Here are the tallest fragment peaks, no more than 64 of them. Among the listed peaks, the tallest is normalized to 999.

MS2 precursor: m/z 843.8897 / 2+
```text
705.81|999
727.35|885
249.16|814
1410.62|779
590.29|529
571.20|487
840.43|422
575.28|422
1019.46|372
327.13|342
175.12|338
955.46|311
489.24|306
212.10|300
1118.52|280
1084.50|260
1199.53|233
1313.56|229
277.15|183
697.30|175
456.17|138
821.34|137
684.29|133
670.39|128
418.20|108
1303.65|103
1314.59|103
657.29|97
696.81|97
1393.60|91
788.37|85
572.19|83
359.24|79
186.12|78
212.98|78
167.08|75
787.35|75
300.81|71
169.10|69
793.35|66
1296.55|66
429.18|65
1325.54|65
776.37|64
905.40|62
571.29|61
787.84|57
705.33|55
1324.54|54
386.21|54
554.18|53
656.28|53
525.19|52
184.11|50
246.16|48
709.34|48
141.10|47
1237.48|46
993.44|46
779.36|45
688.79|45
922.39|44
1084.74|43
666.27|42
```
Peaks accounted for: {"175.12": "y1", "184.11": "internal PN-CO", "212.10": "internal PN", "249.16": "a2", "277.15": "b2", "327.13": "internal PND", "418.20": "y3", "456.17": "internal PNDE", "489.24": "y4", "571.20": "internal PNDED", "590.29": "y5", "657.29": "y11²⁺", "684.29": "internal PNDEDI", "696.81": "y12-H2O²⁺", "697.30": "y12-NH3²⁺", "705.81": "y12²⁺", "709.34": "y6-H2O", "727.35": "y6", "787.35": "y13²⁺", "840.43": "y7", "955.46": "y8", "1084.50": "y9", "1199.53": "y10", "1296.55": "y11-NH3", "1313.56": "y11", "1393.60": "y12-NH3", "1410.62": "y12"}
Hits: {"LYPNDEDIHTANER": 0.99}
Modified residues: none | Formula: C71H107N21O27 | Precursor mass error: +0.2 ppm | Explained intensity: 72% | Backbone bonds with an ion: 12 of 13 | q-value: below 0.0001 | Protein: Argininosuccinate lyase (Asl, P20673) | Neutral mass: 1685.765 Da | Order not fixed by the main ion series: N12-E13

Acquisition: Sample origin: Rattus norvegicus. Experimental condition: strain: Sprague-Dawley; material: liver; treatment: disulfiram; dose: 100 mg/kg body weight; medium: standard diet; time: 12 weeks. Protein digestion was performed with trypsin. Spectra were acquired by HCD fragmentation; the instrument was Q Exactive.